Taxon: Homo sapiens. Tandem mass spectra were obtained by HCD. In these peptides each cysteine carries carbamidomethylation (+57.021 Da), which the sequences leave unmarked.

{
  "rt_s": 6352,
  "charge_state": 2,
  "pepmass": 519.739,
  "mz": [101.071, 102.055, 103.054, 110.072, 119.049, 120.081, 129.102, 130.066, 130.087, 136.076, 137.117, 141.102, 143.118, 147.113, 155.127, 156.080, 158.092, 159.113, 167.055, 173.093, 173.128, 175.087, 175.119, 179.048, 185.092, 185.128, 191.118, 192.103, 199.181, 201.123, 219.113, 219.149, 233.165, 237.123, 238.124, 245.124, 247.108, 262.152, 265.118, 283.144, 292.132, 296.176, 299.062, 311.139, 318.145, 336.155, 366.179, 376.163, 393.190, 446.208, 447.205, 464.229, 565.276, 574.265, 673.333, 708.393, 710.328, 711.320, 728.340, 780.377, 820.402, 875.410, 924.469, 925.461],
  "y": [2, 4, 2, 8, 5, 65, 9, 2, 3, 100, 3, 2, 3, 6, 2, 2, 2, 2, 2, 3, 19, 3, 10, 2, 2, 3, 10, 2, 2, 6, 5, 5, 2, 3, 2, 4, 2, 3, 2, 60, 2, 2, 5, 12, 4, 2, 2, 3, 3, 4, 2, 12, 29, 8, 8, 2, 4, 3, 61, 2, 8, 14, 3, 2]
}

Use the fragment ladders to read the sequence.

Neutral precursor mass: 1037.463 Da, from m/z 519.739 at charge 2+.

y series, reading in from the C-terminus, initial value water plus a proton (19.018):
y1 175.119: +156.101 = R
y2 262.152: +87.033 = S
y3 393.190: +131.038 = M
y4 464.229: +71.039 = A
y5 565.276: +101.047 = T
y6 728.340: +163.064 = Y
y7 875.410: +147.070 = F
The gap from the last y ion to the whole peptide (MH+) is 163.06, which corresponds to Y

YFYTAMSR, calculated mass 1037.464 Da, is the peptide that was matched.

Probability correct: 0.99
Ion assignments:
  175.119 y1 +R
  262.152 y2 +S
  393.190 y3 +M
  464.229 y4 +A
  565.276 y5 +T
  283.144 y5(2+)
  728.340 y6 +Y
  875.410 y7 +F
  311.139 b2 +YF
  158.092 y1-NH3
  245.124 y2-NH3
  376.163 y3-NH3
  447.205 y4-NH3
  710.328 y6-H2O
  711.320 y6-NH3
  446.208 a3
  173.093 int. TA
  237.123 int. YT-CO
  247.108 int. YT-H2O
  265.118 int. YT
  318.145 int. YTA-H2O
  336.155 int. YTA
  120.081 imm. F
  136.076 imm. Y